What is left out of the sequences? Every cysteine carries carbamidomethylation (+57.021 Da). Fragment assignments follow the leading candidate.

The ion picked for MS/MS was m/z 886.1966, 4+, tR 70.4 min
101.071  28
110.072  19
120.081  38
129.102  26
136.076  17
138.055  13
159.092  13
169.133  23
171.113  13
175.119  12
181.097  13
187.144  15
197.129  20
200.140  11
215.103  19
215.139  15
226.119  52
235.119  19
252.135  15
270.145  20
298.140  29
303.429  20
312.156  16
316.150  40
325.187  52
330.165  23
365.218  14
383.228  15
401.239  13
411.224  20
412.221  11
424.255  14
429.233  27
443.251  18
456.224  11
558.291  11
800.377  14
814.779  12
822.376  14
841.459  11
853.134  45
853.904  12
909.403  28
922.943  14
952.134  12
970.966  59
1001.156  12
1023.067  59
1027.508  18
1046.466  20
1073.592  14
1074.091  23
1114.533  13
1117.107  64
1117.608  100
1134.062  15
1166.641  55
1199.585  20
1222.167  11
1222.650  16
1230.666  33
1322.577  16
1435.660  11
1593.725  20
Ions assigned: 110.072 [H immonium], 120.081 [F immonium], 159.092 [W immonium], 175.119 [y1+], 215.103 [b2+], 252.135 [internal PTA-H2O], 270.145 [internal PTA], 298.140 [b3-H2O+], 312.156 [internal DTI-H2O], 316.150 [b3+], 330.165 [internal DTI], 401.239 [a4+], 411.224 [b4-H2O+], 424.255 [internal NVLP], 429.233 [b4+], 443.251 [internal DTIL], 456.224 [internal PTAW], 822.376 [y7+], 853.904 [y15++], 909.403 [y8+], 970.966 [y17++], 1027.508 [y18++], 1046.466 [y9+], 1134.062 [y20++], 1199.585 [y21++], 1322.577 [y11+], 1435.660 [y12+], 1593.725 [y14+]
Peptide call: VDTILFPTAWMNVLPHLSAIEFHSAWAMGMR
Estimated probability: 99%
Lower-ranked matches: nothing close
Chemical formula: C164H245N41O41S3; Error: +1.8 ppm; Bond coverage: 15 of 30; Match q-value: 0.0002; Measured neutral mass: 3540.757 Da; Order not shown by the fragments: V1-D2, L5-W10, N12-V13, P15-H16, S18-A19, E21-F22, A25-M30

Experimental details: The enzyme used for digestion was trypsin. The instrument used was Q Exactive HF-X.